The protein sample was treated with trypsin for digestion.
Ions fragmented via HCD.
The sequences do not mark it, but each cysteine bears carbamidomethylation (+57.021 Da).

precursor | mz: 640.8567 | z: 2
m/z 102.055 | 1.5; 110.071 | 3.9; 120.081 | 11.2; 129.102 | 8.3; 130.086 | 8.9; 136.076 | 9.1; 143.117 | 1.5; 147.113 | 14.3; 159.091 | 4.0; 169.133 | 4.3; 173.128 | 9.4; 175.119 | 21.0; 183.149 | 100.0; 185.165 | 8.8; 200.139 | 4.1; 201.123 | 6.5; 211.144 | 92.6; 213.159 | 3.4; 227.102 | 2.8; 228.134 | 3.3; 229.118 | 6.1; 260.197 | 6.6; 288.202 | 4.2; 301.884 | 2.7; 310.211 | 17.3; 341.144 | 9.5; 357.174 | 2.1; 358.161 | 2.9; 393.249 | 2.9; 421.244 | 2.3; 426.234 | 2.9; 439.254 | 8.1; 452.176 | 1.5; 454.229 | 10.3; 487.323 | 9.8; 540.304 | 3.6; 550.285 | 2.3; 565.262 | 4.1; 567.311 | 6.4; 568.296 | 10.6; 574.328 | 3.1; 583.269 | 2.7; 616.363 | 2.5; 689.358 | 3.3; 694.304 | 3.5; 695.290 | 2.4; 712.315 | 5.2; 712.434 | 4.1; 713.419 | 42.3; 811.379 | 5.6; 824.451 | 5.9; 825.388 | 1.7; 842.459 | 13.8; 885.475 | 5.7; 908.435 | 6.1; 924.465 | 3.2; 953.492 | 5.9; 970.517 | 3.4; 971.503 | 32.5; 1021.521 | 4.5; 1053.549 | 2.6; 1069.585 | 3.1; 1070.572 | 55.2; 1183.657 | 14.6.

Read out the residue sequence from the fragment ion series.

Taking the precursor at m/z 640.8567 with its charge of 2+, we get a neutral mass of 1279.699 Da.

From a start of water plus a proton (19.018), the y ions read from the C-terminal end:
y1 147.113: +128.095 = K
y2 260.197: +113.084 = L/I
y4 487.323: +227.126 = a gap consistent with A + R, or L/I + N, or Q + V
y5 616.363: +129.040 = possibly E
y6 713.419: +97.056 = P
y7 842.459: +129.040 = E
y8 971.503: +129.044 = E
y9 1070.572: +99.069 = V
y10 1183.657: +113.085 = L/I
MH+ exceeds the last y ion by 97.05, corresponding to P

b ions: N-terminus first, starting mass one proton (1.007):
b2 211.144: +210.137 = a gap consistent with L/I + P
b3 310.211: +99.067 = V
b4 439.254: +129.043 = E
b5 568.296: +129.042 = E
b? 908.435: +340.139 = a gap, not read here
b? 1021.521: +113.086 = L/I
Subtract the last b ion from the whole peptide (MH+, less water): 241.17 = a gap consistent with K + L/I

Joining the ladders at b 908.435 and y 487.323: 114.04 = N

That gives PLVEEP{129.040}NLLK; these steps do not settle the rest. Read L as L or I.

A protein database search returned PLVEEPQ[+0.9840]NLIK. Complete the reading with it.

129.040 Da is Q[+0.9840], whose residues add up to 129.043.
Whole peptide: calculated 1279.702 Da, measured 1279.699.

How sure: 95%
Marked peaks: a2 183.15, b2 211.14, y9 1070.57, y6 713.42, y8 971.50, b3 310.21, y10 1183.66, y1 147.11, y7 842.46, b5 568.30, PQ[+0.9840]NL internal 454.23, y4 487.32, PQ[+0.9840]N internal 341.14, y1-NH3 130.09, LV-CO internal 185.17, y1-H2O 129.10, b4 439.25, y2 260.20, VE-CO internal 201.12, PQ[+0.9840]NLI internal 567.31, VE internal 229.12, b8 908.44, y8-H2O 953.49, y7-H2O 824.45, b9 1021.52, NL-CO internal 200.14, a5 540.30, LV internal 213.16, NL internal 228.13, VEE internal 358.16, EP internal 227.10, y9-NH3 1053.55, y5 616.36, b4-H2O 421.24, b5-H2O 550.29, Q[+0.9840]NL internal 357.17, E immonium 102.06